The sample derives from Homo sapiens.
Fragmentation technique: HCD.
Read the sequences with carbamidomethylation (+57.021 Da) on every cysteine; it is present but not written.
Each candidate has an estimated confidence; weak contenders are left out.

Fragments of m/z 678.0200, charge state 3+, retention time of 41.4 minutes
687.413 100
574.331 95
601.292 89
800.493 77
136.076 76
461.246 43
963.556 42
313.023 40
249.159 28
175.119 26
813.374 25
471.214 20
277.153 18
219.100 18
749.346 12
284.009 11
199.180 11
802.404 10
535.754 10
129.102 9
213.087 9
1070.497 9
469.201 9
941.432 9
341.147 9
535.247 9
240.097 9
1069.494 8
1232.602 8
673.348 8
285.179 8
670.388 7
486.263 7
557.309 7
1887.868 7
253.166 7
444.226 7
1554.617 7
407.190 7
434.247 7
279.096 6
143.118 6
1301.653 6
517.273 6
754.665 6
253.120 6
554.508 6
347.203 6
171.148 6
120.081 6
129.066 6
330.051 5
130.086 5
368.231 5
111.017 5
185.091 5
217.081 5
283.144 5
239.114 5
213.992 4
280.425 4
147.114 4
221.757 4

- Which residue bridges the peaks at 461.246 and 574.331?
  The gap is 113.085, which matches leucine or isoleucine (L/I), residue mass 113.084.

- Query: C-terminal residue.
  The residue is arginine (R).

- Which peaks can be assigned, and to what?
  175.119 -> y1, 347.203 -> y3, 461.246 -> y4, 574.331 -> y5, 687.413 -> y6, 800.493 -> y7, 963.556 -> y8, 486.263 -> b4, 601.292 -> b5, 813.374 -> b7, 407.190 -> b7^2+, 941.432 -> b8, 471.214 -> b8^2+, 1069.494 -> b9, 535.247 -> b9^2+, 444.226 -> y4-17, 557.309 -> y5-17, 670.388 -> y6-17, 253.166 -> b2-17, 185.091 -> internal DP-28, 213.087 -> internal DP, 217.081 -> internal SE, 249.159 -> internal YL-28, 277.153 -> internal YL, 341.147 -> internal PDQ, 469.201 -> internal PDQQ, 136.076 -> imm. Y, 535.754 -> b9^2+ M+1, 1070.497 -> b9 M+1

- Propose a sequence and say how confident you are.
  LRSEDPDQQYLILNTAR (prob. 0.99)

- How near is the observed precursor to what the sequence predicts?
  Calculated m/z 678.0201 implies an error of -0.2 ppm.

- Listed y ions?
  y1, y3, y4, y5, y6, y7 and y8.

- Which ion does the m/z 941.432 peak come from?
  The signal at m/z 941.432 is annotated b8: the first 8 residues (LRSEDPDQ), charge 1+.